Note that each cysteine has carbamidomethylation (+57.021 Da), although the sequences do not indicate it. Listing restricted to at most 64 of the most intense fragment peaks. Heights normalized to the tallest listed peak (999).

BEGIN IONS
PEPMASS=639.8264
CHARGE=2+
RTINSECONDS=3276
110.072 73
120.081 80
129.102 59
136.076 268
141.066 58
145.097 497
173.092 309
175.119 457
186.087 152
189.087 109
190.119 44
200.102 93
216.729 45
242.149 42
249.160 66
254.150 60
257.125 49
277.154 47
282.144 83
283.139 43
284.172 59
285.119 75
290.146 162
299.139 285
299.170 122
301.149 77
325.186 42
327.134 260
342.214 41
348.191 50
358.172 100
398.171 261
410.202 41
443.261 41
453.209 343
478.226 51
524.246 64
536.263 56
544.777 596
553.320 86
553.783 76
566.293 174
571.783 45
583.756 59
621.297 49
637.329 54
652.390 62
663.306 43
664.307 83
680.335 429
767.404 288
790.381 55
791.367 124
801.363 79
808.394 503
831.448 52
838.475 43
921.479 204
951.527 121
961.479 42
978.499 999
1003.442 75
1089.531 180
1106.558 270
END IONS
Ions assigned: y1 = 175.119, y2 = 290.146, y3 = 453.209, y4 = 566.293, y5 = 680.335, y6 = 808.394, y7 = 921.479, y8 = 978.499, y9 = 1106.558, y9++ = 553.783, b2 = 173.092, b3 = 301.149, b4 = 358.172, y5-NH3 = 663.306, y6-H2O = 790.381, y6-NH3 = 791.367, y8-NH3 = 961.479, y9-NH3 = 1089.531, y9-H2O++ = 544.777, b3-H2O = 283.139, a2 = 145.097, internal QG = 186.087, internal AQ = 200.102, internal LQ = 242.149, internal LY-CO = 249.160, internal AQG = 257.125, internal LY = 277.154, internal QGL = 299.170, Imm-Y = 136.076
Rank 1: TAQGLQNLYDR
Conf.: 99%
Could also be: nothing close
Chemical formula: C54H87N17O19 | Share of listed intensity explained: 68% | Bonds covered: 9 of 10

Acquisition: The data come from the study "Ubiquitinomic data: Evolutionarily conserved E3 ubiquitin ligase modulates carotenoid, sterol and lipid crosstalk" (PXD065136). Species of origin: Phaffia rhodozyma. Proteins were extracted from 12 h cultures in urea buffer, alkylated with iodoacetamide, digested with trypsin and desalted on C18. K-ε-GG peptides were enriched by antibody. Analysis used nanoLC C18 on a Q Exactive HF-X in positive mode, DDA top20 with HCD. Sample details: strain: CBS 6938; material: cells; time: 12 h culture; extract: K-ε-GG ubiquitin remnant peptide enrichment. Protein digestion was performed with trypsin. Acquisition: HCD on Q Exactive HF-X.